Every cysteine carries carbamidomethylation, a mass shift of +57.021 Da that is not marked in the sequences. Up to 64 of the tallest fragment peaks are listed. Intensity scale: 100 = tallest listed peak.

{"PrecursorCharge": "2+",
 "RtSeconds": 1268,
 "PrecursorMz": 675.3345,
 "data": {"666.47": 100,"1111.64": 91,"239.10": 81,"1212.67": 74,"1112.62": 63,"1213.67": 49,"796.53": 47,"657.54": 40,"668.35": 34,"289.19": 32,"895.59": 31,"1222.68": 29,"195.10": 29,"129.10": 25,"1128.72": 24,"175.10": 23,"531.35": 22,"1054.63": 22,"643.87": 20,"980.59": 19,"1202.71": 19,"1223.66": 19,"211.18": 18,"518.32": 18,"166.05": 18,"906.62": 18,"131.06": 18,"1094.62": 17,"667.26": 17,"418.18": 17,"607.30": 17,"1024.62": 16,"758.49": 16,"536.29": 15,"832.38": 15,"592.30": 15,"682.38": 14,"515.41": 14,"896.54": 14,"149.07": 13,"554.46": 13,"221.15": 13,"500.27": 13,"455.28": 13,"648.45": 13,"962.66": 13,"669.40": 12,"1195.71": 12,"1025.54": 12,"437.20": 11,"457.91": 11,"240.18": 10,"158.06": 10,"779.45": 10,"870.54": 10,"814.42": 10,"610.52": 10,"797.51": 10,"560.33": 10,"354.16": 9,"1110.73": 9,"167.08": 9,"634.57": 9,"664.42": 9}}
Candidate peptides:
1. HTSEVQHLENR | 99%
Modified residues: none
Molecular formula: C55H88N20O20
Calculated mass: 1348.6484 Da
Mass error: +4.5 ppm
Protein's organism: Trypanosoma brucei
Measured neutral mass: 1348.654 Da
Order not fixed by the main ion series: none
Peak identities: {"y1+": 175.10, "y2+": 289.19, "y3+": 418.18, "y4+": 531.35, "y5+": 668.35, "y6+": 796.53, "y7+": 895.59, "y8+": 1024.62, "y9+": 1111.64, "y10+": 1212.67, "b2+": 239.10, "b4+": 455.28, "b5+": 554.46, "b6+": 682.38, "y1-NH3+": 158.06, "y6-NH3+": 779.45, "y9-NH3+": 1094.62, "y10-NH3+": 1195.71, "b2-H2O+": 221.15, "b4-H2O+": 437.20, "b5-H2O+": 536.29, "b6-H2O+": 664.42, "a2+": 211.18, "p-H2O++": 666.47, "y5+ iso1": 669.40, "y6+ iso1": 797.51, "y7+ iso1": 896.54, "y8+ iso1": 1025.54, "y9+ iso1": 1112.62, "y10+ iso1": 1213.67}

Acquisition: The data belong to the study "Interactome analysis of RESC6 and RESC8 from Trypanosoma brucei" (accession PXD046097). Source organism: Trypanosoma brucei. Conditions of this sample: strain: procyclic form 29-13; material: mitochondrial extract; extract: streptavidin pulldown of biotinylated proteins; genotype: RESC6-TurboID, RESC14 RNAi. The peptides result from digestion with trypsin. Instrument = Orbitrap Fusion Lumos; fragmentation = HCD. Fragments were measured at unit resolution, so match them within 0.5 m/z.